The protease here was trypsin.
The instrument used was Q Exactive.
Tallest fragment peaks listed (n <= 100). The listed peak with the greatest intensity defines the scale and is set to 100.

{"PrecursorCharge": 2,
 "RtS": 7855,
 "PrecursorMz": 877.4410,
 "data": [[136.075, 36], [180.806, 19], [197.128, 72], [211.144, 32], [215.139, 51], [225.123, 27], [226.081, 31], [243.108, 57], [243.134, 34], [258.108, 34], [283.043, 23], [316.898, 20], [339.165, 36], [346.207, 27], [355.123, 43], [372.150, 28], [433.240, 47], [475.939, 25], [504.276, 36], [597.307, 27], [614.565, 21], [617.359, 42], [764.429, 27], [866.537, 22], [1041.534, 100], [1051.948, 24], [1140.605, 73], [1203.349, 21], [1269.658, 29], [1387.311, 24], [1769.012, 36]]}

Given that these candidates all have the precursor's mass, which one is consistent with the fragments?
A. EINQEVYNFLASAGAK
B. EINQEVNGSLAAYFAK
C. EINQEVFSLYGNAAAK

Result: A, EINQEVYNFLASAGAK. Matched b and y ions stand at 9 for A, 4 for B and 4 for C.

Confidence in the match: high
Fragment ions: 1041.53 [y10], 1140.61 [y11], 243.11 [int(NQ)], 215.14 [a2], 433.24 [y5], 617.36 [y7], 136.08 [imm Y], 504.28 [y6], 339.17 [b3-H2O], 243.13 [b2], 258.11 [int(QE)], 1269.66 [y12], 372.15 [int(NQE)], 764.43 [y8], 225.12 [b2-H2O], 346.21 [y4]